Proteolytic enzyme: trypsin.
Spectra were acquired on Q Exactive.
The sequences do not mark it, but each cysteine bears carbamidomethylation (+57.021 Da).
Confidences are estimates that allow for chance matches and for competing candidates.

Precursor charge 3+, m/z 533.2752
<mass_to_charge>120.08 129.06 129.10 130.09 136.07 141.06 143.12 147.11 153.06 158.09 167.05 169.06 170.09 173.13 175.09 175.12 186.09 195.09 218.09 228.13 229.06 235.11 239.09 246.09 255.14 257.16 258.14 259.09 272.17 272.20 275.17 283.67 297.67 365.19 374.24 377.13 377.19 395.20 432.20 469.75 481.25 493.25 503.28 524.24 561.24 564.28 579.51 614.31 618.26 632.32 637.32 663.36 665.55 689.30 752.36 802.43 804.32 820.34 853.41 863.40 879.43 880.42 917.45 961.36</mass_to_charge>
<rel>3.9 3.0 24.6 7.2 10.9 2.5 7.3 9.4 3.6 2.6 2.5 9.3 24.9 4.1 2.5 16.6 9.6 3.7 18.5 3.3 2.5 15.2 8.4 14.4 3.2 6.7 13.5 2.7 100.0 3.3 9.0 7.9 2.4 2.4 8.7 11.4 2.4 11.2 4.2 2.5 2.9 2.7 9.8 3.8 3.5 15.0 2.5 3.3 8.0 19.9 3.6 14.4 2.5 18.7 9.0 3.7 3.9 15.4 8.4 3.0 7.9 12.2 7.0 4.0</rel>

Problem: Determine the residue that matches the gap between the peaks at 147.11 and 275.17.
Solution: The interval measures 128.06 and matches glutamine (Q), residue mass 128.06.

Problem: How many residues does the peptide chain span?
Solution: 15 amino acid residues.

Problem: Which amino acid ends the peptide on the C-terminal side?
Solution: Lysine, written K.

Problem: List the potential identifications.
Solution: AKGHSLSDGLEEVQK, 0.99

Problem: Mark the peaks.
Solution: b3-H2O²⁺ at 120.08, y1-H2O at 129.10, y1-NH3 at 130.09, y1 at 147.11, b3 at 257.16, y2-NH3 at 258.14, y2 at 275.17, b6²⁺ at 297.67, y3 at 374.24, b4-NH3 at 377.19, GHSL internal at 395.20, b5 at 481.25, y4 at 503.28, y5-H2O at 614.31, y5 at 632.32, b7-H2O at 663.36, y7 at 802.43, b9 at 853.41, y8 at 917.45
Another precursor seems to contribute: NMMAACDPR/2 at m/z 533.22, with y1 at 175.12, b2 at 246.09, y2 at 272.17, b3 at 377.13, y5 at 618.26, y6 at 689.30, y7 at 820.34